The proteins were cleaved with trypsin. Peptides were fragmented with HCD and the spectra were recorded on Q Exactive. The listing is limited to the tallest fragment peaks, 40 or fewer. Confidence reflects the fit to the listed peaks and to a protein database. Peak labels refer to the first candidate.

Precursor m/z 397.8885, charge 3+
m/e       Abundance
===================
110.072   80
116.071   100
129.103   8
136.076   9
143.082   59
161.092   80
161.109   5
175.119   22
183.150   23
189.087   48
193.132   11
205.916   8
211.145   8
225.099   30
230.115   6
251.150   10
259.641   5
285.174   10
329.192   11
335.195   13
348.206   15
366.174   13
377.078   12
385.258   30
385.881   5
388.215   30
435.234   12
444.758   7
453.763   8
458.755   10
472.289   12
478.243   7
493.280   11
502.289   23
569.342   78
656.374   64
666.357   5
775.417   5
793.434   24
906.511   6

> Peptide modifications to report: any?
No, none to report.

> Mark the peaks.
mz,ion
175.12,y1 +R
385.26,y3 +PI
193.13,y3^2
472.29,y4 +S
569.34,y5 +P
285.17,y5^2
656.37,y6 +S
793.43,y7 +H
906.51,y8 +L
453.76,y8^2
502.29,y9^2 +P
335.20,y9^3
189.09,b2 +ST
775.42,y7-H2O
388.22,y7-H2O^2
444.76,y8-H2O^2
493.28,y9-H2O^2
259.64,b5-H2O^2
161.09,a2
183.15,internal-PL-CO
211.15,internal-PL
225.10,internal-HS
251.15,internal-LH
348.21,internal-PLH
435.23,internal-PLHS
110.07,H immonium

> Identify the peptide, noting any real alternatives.
* STPLHSPSPIR: 99%